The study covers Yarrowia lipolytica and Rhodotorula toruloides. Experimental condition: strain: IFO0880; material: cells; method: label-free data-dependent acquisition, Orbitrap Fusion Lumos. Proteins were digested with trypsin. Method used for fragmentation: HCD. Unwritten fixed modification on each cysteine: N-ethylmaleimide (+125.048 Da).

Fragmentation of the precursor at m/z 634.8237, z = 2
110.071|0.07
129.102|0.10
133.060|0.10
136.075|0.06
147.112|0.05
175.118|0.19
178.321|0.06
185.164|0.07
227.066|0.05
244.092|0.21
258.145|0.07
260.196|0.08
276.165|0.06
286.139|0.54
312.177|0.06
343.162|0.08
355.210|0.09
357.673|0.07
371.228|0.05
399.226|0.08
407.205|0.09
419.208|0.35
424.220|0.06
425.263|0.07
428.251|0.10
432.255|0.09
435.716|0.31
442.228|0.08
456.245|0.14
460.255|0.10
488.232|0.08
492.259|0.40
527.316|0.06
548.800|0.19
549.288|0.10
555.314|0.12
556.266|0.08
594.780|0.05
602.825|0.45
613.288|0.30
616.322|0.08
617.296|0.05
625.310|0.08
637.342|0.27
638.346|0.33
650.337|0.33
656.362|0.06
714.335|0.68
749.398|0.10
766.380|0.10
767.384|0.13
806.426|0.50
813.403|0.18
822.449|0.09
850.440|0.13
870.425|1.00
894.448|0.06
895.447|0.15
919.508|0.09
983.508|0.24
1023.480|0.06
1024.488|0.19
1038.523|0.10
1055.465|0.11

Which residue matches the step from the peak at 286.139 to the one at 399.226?
A difference of 113.087 is observed; it matches leucine or isoleucine (L/I), residue mass 113.084.

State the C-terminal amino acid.
It is arginine (R).

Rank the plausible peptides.
GDILGVTGHPM(ox)R, probability 0.99

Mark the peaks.
870.43  y8
714.34  y6
286.14  b3
806.43  y8-CH4SO
602.83  p-CH4SO²⁺
492.26  y9²⁺
419.21  y3
638.35  b7-H2O
650.34  y6-CH4SO
435.72  y8²⁺
613.29  y5
983.51  y9
175.12  y1
548.80  y10²⁺
813.40  y7
456.25  b5
850.44  b9
555.31  b6
428.25  a5
549.29  y5-CH4SO
822.45  a9
355.21  y3-CH4SO
407.21  y7²⁺
919.51  y9-CH4SO
399.23  b4
556.27  y4
258.15  a3
357.67  y6²⁺
110.07  imm H
527.32  a6
656.36  b7
371.23  a4

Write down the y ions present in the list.
y1, y3, y4, y5, y6, y7, y8, y9 and y10.